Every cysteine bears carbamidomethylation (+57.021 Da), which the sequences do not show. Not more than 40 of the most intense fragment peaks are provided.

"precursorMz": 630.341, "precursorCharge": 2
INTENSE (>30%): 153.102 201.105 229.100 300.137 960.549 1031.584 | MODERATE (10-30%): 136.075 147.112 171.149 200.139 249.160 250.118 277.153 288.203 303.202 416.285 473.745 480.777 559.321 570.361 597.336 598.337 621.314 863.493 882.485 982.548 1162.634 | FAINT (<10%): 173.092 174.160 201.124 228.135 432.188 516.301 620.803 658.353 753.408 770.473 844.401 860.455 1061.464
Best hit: PMAPGNYLIGVK
Chance of being right: 0.99
Calculated monoisotopic mass: 1258.6744 Da
Share of listed intensity explained: 63%
Termini: one end was not made by the enzyme
Peak annotations:
- 960.549: y9
- 229.100: b2
- 201.105: a2
- 1031.584: y10
- 300.137: b3
- 136.075: imm(Y)
- 480.777: y9++
- 147.112: y1
- 277.153: internal YL
- 249.160: internal YL-CO
- 1162.634: y11
- 863.493: y8
- 416.285: y4
- 303.202: y3
- 432.188: internal PGNY
- 658.353: internal PGNYLI
- 844.401: b8
- 516.301: y10++

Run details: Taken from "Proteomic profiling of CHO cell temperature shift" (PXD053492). The sample derives from Cricetulus griseus. Conditions of this sample: strain: CHO-K1 (monoclonal antibody producing); material: cells; medium: SFM-II; treatment: temperature shift to 31 °C. Protein digestion was performed with trypsin. Instrument used: Orbitrap Eclipse. Fragmentation used: HCD.